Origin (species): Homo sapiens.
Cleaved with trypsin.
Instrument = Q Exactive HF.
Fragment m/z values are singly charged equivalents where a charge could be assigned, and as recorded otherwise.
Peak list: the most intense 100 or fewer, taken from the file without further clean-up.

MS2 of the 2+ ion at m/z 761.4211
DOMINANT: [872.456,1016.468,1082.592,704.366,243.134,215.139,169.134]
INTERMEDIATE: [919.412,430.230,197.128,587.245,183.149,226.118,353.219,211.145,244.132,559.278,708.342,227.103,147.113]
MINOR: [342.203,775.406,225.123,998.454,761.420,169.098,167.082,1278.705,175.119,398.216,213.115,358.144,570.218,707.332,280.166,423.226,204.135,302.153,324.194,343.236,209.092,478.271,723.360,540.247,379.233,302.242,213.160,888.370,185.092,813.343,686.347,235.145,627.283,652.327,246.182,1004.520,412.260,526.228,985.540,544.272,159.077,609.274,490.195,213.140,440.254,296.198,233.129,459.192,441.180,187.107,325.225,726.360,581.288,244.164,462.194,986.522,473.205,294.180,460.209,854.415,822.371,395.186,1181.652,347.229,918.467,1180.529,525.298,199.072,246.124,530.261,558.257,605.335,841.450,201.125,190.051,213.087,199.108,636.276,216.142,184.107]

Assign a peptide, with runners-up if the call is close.
DKPVPLPAPEMTVK
Assignment confidence: 99%

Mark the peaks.
y1 (147.113) | b2-H2O (226.118) | b2-NH3 (227.103) | b2 (244.132) | y2 (246.182) | PVP internal (294.180) | KPV internal (325.225) | y3 (347.229) | PEM internal (358.144) | PLPA internal (379.233) | b4-NH3 (423.226) | b4 (440.254) | PEMT internal (459.192) | y4 (478.271) | PEMTV internal (558.257) | PLPAPE internal (605.335) | PAPEMT internal (627.283) | y6 (704.366) | precursor²⁺ (761.420) | y7 (775.406) | y8 (872.456) | y9 (985.540) | y10 (1082.592) | y11 (1181.652) | y12 (1278.705)

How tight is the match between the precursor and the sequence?
The error is +0.3 ppm relative to the theoretical m/z of 761.4209.

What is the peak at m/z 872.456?
The peak at m/z 872.456 is y8: the last 8 residues (PAPEMTVK), charge 1+.

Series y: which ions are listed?
y1, y2, y3, y4, y6, y7, y8, y9, y10, y11 and y12.